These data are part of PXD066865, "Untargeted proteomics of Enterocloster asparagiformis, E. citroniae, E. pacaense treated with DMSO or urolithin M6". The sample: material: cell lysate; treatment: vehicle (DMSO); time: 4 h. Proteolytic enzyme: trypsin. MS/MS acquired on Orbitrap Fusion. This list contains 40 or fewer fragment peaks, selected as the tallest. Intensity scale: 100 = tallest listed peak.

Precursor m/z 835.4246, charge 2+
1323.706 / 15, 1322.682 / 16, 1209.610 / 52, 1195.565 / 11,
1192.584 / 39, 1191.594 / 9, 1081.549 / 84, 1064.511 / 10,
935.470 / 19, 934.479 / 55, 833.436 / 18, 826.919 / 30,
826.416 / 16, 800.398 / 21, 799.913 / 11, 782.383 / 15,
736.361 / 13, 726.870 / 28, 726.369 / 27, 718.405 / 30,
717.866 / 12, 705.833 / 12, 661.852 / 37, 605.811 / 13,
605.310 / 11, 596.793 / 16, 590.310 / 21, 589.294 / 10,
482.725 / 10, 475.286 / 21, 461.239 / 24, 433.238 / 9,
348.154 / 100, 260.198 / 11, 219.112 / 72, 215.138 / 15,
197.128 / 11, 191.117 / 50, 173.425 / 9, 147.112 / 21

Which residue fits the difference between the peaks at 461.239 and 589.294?
For a gap of 128.055, the match is glutamine (Q), with residue mass 128.059.

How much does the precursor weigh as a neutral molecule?
1668.835 Da [(m/z − 1.00728) × 2].

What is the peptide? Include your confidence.
#1 AFEIQFTDKDNTLK (near certain)

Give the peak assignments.
147.11 y_1, 191.12 a_2, 197.13 int TL-H2O, 215.14 int TL, 219.11 b_2, 260.20 y_2, 348.15 b_3, 461.24 b_4, 475.29 y_4, 589.29 b_5, 590.31 y_5, 596.79 y_10-NH3++, 605.31 y_10++, 605.81 y_10++ isotope, 661.85 y_11++, 705.83 b_12++, 717.87 y_12-NH3++, 718.41 y_6, 726.37 y_12++, 726.87 y_12++ isotope, 736.36 b_6, 799.91 y_13++, 826.42 precursor-H2O++, 826.92 precursor-NH3++, 833.44 y_7, 934.48 y_8, 1064.51 y_9-NH3, 1081.55 y_9, 1191.59 y_10-H2O, 1192.58 y_10-NH3, 1195.57 b_10, 1209.61 y_10, 1322.68 y_11

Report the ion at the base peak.
The ion b_3 accounts for m/z 348.154: the first 3 residues (AFE), charge 1+.

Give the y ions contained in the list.
y1, y2, y4, y5, y6, y7, y8, y9, y10, y11, y12 and y13.

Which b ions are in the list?
b2, b3, b4, b5, b6, b10 and b12.